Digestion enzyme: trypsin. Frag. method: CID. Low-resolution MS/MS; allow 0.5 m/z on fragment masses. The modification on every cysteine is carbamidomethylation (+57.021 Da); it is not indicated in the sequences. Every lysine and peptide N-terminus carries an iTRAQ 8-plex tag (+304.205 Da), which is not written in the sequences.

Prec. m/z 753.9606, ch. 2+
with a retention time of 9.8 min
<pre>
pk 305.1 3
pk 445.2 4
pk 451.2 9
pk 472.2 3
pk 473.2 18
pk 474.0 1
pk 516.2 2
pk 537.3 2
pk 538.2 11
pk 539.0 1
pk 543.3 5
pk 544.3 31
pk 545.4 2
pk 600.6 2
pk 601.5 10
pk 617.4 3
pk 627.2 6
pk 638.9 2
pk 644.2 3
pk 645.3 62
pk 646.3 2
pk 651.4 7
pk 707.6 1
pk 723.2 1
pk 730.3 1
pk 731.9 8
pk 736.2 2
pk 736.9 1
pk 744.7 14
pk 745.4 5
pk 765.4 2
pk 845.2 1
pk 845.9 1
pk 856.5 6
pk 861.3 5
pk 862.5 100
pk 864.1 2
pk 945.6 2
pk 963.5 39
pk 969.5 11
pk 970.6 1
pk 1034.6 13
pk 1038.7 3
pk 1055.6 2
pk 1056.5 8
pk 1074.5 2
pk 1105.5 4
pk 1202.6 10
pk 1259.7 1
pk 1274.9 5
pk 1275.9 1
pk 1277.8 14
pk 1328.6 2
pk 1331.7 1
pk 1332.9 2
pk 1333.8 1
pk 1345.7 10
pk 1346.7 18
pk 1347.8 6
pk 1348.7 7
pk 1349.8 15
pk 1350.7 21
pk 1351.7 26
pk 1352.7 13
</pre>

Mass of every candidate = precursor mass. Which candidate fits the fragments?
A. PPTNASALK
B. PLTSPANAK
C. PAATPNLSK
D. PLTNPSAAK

Candidate C: PAATPNLSK.

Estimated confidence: 99%
Ion assignments: a2 (445.2) | y1 (451.2) | b2 (473.2) | b2+i (474.0) | a3 (516.2) | y2 (538.2) | y2+i (539.0) | b3 (544.3) | b3+i (545.4) | a4 (617.4) | b4-18 (627.2) | b4 (645.3) | b4+i (646.3) | y3 (651.4) | prec-18^2 (744.7) | y4 (765.4) | b6 (856.5) | y5 (862.5) | y6 (963.5) | b7 (969.5) | b7+i (970.6) | y7 (1034.6) | b8-18 (1038.7) | b8 (1056.5) | y8 (1105.5)